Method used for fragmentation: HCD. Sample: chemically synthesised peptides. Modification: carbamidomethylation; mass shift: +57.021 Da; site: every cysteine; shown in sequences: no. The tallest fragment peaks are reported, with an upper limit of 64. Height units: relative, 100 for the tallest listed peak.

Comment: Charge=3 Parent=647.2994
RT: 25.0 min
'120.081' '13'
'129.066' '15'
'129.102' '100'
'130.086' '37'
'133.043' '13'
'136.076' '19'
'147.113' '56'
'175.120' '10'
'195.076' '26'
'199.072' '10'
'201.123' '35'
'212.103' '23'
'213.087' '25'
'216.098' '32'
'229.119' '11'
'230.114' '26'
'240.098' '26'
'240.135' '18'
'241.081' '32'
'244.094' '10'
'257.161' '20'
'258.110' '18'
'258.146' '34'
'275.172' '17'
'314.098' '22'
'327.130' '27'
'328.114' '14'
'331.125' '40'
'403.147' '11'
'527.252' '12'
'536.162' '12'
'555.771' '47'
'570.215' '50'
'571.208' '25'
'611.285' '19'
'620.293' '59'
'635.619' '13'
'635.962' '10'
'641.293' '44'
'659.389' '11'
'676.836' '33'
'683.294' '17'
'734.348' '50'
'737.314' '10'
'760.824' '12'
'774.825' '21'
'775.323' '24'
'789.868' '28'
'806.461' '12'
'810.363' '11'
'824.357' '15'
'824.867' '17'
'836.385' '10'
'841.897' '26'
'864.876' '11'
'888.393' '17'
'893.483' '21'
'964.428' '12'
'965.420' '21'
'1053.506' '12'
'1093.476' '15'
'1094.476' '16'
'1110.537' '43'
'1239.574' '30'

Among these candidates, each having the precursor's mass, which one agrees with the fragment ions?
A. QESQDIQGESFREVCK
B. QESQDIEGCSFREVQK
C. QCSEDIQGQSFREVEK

B, peptide QESQDIEGCSFREVQK. Per candidate, the matched b and y ions number 7 for A, 15 for B and 1 for C.

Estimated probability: 0.99
Labelled peaks: 129.102 -> y1-H2O, 620.293 -> y10 2+, 147.113 -> y1, 734.348 -> y12 2+, 570.215 -> b5-H2O, 555.771 -> y9 2+, 641.293 -> precursor-H2O 3+, 1110.537 -> y9, 331.125 -> internal-SQD, 130.086 -> y1-NH3, 201.123 -> internal-DI-CO, 258.146 -> y2-NH3, 676.836 -> y11 2+, 241.081 -> b2-NH3, 216.098 -> internal-SQ, 1239.574 -> y10, 789.868 -> y13-NH3 2+, 327.130 -> b3-H2O, 230.114 -> a2, 240.098 -> b2-H2O, 841.897 -> y14 2+, 571.208 -> b5-NH3, 775.323 -> b13-NH3 2+, 893.483 -> y7, 774.825 -> b13-H2O 2+, 257.161 -> y2-H2O, 611.285 -> y10-H2O 2+, 258.110 -> b2, 888.393 -> b15-H2O 2+, 275.172 -> y2, 683.294 -> b6-H2O, 824.357 -> b14-H2O 2+, 328.114 -> b3-NH3, 120.081 -> immonium F, 133.043 -> immonium C(cam), 806.461 -> y6, 527.252 -> y8 2+, 1053.506 -> y8, 659.389 -> y5, 229.119 -> internal-DI, 244.094 -> internal-QD